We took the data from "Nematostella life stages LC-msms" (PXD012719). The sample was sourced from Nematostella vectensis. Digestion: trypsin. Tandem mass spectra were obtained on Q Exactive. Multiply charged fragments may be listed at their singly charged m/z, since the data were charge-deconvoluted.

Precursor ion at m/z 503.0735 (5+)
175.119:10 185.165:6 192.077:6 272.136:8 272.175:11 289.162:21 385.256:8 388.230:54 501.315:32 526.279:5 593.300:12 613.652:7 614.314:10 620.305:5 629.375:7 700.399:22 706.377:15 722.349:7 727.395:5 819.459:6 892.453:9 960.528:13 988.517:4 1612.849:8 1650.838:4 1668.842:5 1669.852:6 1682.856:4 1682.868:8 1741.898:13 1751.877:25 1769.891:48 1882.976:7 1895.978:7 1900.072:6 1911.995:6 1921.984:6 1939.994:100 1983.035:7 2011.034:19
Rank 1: TPEHFPIRRQC[Carbamidomethyl]FLSLGALVNR (fairly confident)
Molecular formula: C112H179N35O29S
Theoretical neutral mass: 2510.3329 Da
Mass error: -0.7 ppm
Share of listed intensity explained: 67%
Cleavages seen: 9 of 20
From protein: Vitellogenin (NEMVEDRAFT_v1g205229, A7S177)
Protein positions: 506-526
Measured neutral mass: 2510.331 Da
Residues the ladder does not order: T1-F5, P6-L13
Fragment assignments:
175.119 10 y1
185.165 6 ?
192.077 6 ?
272.136 8 y2-NH3
272.175 11 ?
289.162 21 y2
385.256 8 ?
388.230 54 y3
501.315 32 y4
526.279 5 ?
593.300 12 ?
613.652 7 ?
614.314 10 ?
620.305 5 ?
629.375 7 y6
700.399 22 ?
706.377 15 ?
722.349 7 ?
727.395 5 ?
819.459 6 ?
892.453 9 ?
960.528 13 ?
988.517 4 ?
1612.849 8 ?
1650.838 4 ?
1668.842 5 ?
1669.852 6 ?
1682.856 4 b13
1682.868 8 ?
1741.898 13 a14
1751.877 25 b14-H2O
1769.891 48 b14
1882.976 7 b15
1895.978 7 ?
1900.072 6 y16
1911.995 6 a16
1921.984 6 b16-H2O
1939.994 100 b16
1983.035 7 a17
2011.034 19 b17